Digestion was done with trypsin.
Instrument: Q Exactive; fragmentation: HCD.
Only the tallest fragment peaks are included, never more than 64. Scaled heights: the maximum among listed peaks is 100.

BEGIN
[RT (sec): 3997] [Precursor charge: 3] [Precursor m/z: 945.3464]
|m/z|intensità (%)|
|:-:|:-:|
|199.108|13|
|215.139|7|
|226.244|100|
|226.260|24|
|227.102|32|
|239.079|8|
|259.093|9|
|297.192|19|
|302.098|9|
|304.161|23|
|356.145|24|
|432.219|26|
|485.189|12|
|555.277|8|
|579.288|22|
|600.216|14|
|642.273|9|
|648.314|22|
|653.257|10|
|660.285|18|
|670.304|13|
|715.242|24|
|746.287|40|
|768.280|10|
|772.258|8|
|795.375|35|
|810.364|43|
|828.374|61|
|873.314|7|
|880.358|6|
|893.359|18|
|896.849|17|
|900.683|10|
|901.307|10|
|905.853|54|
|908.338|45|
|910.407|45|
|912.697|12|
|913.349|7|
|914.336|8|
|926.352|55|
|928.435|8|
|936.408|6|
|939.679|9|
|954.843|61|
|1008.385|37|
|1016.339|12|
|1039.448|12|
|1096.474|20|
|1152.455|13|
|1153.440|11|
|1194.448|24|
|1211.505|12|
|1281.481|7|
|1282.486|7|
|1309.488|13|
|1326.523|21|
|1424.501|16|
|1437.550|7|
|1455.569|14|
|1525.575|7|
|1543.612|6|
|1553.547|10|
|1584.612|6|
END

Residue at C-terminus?
R, arginine.

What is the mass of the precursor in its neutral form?
2833.017 Da, obtained as 3 × (m/z − 1.00728).

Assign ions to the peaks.
y2 +ER at 304.161, y3 +Q at 432.219, y4 +F at 579.288, y5 +S[+79.9663] at 746.287, y6 +F at 893.359, y7 +D at 1008.385, y9 +GE at 1194.448, y10 +D at 1309.488, y11 +D at 1424.501, y12 +E at 1553.547, y15(2+) +PEE at 954.843, b5 at 653.257, b6 +D at 768.280, b8 +GT at 926.352, b10 +PE at 1152.455, b11 +E at 1281.481, b13 +ED at 1525.575, y5-H3PO4 at 648.314, y6-H3PO4 at 795.375, y7-H3PO4 at 910.407, y8-H3PO4 at 1039.448, y9-H3PO4 at 1096.474, y10-H3PO4 at 1211.505, y11-H3PO4 at 1326.523, y12-H3PO4 at 1455.569, y13-H3PO4 at 1584.612, y15-H3PO4(2+) at 905.853, b3-H3PO4 at 297.192, b5-H3PO4 at 555.277, b6-H3PO4 at 670.304, b8-H3PO4 at 828.374, b8-H2O at 908.338, a2 at 239.079, parent-H3PO4(3+) at 912.697, parent-NH3(3+) at 939.679, internal TP at 199.108, internal PE at 227.102, internal EE at 259.093, internal EDG at 302.098, internal PEE at 356.145, internal PEEE at 485.189, internal PEEED at 600.216, internal PEEEDD at 715.242, b11 iso1 at 1282.486

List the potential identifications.
S[+79.9663]VKEEDGTPEEEDDGEDFS[+79.9663]FQER
Conf.: near certain

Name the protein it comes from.
Uncharacterized protein (C24_LOCUS8954, A0A5S9X1S9), residues 199 to 221 (other genes whose proteins hold it: 4).

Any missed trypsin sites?
Yes, 1; the enzyme did not cut after K3.

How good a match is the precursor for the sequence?
The error is +0.3 ppm, given a calculated m/z of 945.3461.